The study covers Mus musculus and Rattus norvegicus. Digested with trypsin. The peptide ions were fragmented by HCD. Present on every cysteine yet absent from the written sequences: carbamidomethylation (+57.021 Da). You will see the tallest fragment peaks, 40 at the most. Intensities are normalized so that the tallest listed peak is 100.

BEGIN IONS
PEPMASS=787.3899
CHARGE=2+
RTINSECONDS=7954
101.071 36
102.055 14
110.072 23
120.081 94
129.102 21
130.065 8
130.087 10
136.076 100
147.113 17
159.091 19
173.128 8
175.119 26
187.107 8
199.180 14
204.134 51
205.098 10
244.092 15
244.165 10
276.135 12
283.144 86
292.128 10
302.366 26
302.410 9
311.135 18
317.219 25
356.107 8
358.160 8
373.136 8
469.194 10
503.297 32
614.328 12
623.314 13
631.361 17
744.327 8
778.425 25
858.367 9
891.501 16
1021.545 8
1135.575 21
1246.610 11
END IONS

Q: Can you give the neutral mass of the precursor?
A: By the relation M = (m/z − 1.00728) × 2, M is 1572.765 Da.

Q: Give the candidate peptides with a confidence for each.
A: FYQDELFQWLGK - 99%

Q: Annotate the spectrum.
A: y1 = 147.113, y2 = 204.134, y3 = 317.219, y4 = 503.297, y5 = 631.361, y6 = 778.425, y7 = 891.501, y9 = 1135.575, b2 = 311.135, y1-H2O = 129.102, y1-NH3 = 130.087, y2-NH3 = 187.107, y5-NH3 = 614.328, y10-NH3 = 1246.610, y10-H2O 2+ = 623.314, a2 = 283.144, internal QD = 244.092, internal FQ = 276.135, internal YQ = 292.128, internal DEL = 358.160, internal QDE = 373.136, Q immonium = 101.071, E immonium = 102.055, F immonium = 120.081, Y immonium = 136.076, W immonium = 159.091